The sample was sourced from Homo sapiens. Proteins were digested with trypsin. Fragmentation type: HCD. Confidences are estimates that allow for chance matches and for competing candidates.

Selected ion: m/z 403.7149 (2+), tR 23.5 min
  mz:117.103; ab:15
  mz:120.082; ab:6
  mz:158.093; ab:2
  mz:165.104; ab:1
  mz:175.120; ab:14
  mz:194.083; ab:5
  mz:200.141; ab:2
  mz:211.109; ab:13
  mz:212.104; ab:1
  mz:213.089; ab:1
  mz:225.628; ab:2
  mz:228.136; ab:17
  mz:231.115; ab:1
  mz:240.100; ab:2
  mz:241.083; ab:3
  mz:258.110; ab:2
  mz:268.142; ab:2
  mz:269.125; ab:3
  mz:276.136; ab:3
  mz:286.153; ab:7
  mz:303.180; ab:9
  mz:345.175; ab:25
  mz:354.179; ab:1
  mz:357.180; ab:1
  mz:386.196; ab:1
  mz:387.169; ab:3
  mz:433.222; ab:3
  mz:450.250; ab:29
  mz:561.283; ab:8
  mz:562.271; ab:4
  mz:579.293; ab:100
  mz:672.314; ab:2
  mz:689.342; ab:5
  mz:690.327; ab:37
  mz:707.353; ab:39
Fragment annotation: [(175.120, "y1 +R"), (303.180, "y2 +Q"), (450.250, "y3 +F"), (579.293, "y4 +E"), (707.353, "y5 +Q"), (354.179, "y5(2+)"), (228.136, "b2 +VQ"), (357.180, "b3 +E"), (158.093, "y1-NH3"), (286.153, "y2-NH3"), (433.222, "y3-NH3"), (561.283, "y4-H2O"), (562.271, "y4-NH3"), (689.342, "y5-H2O"), (690.327, "y5-NH3"), (345.175, "y5-H2O(2+)"), (211.109, "b2-NH3"), (200.141, "a2"), (240.100, "int(QE-H2O)"), (258.110, "int(QE)"), (276.136, "int(FQ)"), (120.082, "Imm-F")]
Best hit: VQEFQR 99%
Monoisotopic mass: 805.4083 Da | Mass error: +8.7 ppm | Bond coverage: 5 of 5 | Protein's organism: Homo sapiens | Neutral mass: 805.415 Da | Stretches of unproven order: none